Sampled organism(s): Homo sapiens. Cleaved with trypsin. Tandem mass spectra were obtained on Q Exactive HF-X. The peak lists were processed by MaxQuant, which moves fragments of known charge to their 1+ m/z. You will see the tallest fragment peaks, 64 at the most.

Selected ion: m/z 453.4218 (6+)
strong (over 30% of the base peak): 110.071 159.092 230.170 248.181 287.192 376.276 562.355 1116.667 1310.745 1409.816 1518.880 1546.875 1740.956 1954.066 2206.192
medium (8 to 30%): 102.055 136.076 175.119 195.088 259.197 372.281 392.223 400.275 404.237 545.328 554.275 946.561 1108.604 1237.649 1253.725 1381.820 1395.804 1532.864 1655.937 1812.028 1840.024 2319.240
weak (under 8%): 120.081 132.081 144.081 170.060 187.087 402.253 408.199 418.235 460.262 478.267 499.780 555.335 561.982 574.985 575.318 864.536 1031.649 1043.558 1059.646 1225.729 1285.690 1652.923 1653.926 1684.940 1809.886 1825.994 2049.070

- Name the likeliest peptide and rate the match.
  (tmt)-ETEK(tmt)LGHGVHHGVNEAWK(tmt)
Estimated confidence: confident

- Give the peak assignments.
  y1 = 376.276, y2 = 562.355, b2 = 460.262, b4 = 946.561, b5 = 1059.646, b6 = 1116.667, b7 = 1253.725, b8 = 1310.745, b9 = 1409.816, b10 = 1546.875, b11(3+) = 561.982, b12 = 1740.956, b13 = 1840.024, b14 = 1954.066, y2-NH3 = 545.328, a5 = 1031.649, a7 = 1225.729, a9 = 1381.820, a10 = 1518.880, a13 = 1812.028, int GH = 195.088, int HGVN = 408.199, imm. E = 102.055, imm. H = 110.071, imm. W = 159.092, intact tag = 230.170

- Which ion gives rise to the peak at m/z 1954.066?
  Peak at m/z 1954.066, assigned b14: the first 14 residues (ETEKLGHGVHHGVN), charge 1+.